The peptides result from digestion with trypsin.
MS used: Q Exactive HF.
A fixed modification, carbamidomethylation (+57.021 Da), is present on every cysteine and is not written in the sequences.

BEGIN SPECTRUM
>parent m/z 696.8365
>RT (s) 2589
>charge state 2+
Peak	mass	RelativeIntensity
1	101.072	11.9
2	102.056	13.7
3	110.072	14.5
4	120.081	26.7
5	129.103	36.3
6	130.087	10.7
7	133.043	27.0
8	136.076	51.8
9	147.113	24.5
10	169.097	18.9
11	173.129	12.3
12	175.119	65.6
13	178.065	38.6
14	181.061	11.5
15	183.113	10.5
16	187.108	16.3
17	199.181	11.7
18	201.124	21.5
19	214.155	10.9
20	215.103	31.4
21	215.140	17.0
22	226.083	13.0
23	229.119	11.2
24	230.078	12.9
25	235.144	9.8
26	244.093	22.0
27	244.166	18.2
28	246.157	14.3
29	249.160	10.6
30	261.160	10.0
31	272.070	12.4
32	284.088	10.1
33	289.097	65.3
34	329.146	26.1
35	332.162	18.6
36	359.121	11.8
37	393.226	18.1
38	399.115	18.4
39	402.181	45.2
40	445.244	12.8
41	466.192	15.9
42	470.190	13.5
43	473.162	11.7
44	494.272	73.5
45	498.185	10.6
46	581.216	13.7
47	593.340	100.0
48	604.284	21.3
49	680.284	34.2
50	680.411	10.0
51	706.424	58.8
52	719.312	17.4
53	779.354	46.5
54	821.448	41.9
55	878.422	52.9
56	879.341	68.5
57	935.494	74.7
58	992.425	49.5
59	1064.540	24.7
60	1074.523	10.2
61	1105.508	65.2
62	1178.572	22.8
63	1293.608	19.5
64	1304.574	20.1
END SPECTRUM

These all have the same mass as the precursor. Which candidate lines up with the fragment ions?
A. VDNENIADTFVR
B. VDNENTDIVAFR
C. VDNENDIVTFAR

C

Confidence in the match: firm, 99%
Assignments: 175.119 y1, 246.157 y2, 393.226 y3, 494.272 y4, 593.340 y5, 706.424 y6, 821.448 y7, 935.494 y8, 1064.540 y9, 1178.572 y10, 1293.608 y11, 215.103 b2, 329.146 b3, 187.108 a2, 359.121 int(DNE), 473.162 int(DNEN), 102.056 imm(E), 120.081 imm(F)